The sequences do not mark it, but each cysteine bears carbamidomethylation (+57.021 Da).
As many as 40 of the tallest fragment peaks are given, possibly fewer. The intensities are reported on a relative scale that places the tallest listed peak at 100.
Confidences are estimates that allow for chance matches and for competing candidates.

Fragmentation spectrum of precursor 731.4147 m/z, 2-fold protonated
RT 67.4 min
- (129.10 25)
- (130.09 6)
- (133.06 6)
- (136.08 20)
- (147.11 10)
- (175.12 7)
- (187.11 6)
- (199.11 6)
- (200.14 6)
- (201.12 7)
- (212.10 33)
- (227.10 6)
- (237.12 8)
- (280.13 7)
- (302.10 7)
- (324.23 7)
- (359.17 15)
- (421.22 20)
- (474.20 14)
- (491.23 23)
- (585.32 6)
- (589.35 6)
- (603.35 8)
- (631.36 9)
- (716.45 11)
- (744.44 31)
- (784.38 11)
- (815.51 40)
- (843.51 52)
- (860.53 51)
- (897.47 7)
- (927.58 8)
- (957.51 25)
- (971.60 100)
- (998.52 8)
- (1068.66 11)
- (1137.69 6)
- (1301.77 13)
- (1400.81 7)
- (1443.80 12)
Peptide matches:
1. TYRPILVKPNFN: 99%
Modified residues: none; Formula: C69H108N18O17; Calculated monoisotopic mass: 1460.8140 Da; Explained intensity: 62%; Stretches of unproven order: T1-R3, P4-I5
Identified fragments: 133.06 y1+; 280.13 y2+; 491.23 y4+; 421.22 b3+; 631.36 b5+; 744.44 b6+; 843.51 b7+; 971.60 b8+; 1068.66 b9+; 474.20 y4-NH3+; 237.12 a2+; 716.45 a6+; 815.51 a7+; 212.10 int PN; 324.23 int PIL; 359.17 int PNF; 136.08 imm. Y
Probably co-isolated: DGEYTLTSNSTFK [z=2] - 147.11 y1+; 302.10 b3+; 784.38 y7+; 897.47 y8+; 998.52 y9+

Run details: Experimental condition: organism: Cuerna striata; material: spermatostyles (pooled from several males); extract: SDS-PAGE gel slice, in-gel tryptic digest; fraction: gel slice 4. Cleavage enzyme: trypsin. Source instrument: Orbitrap Fusion Lumos.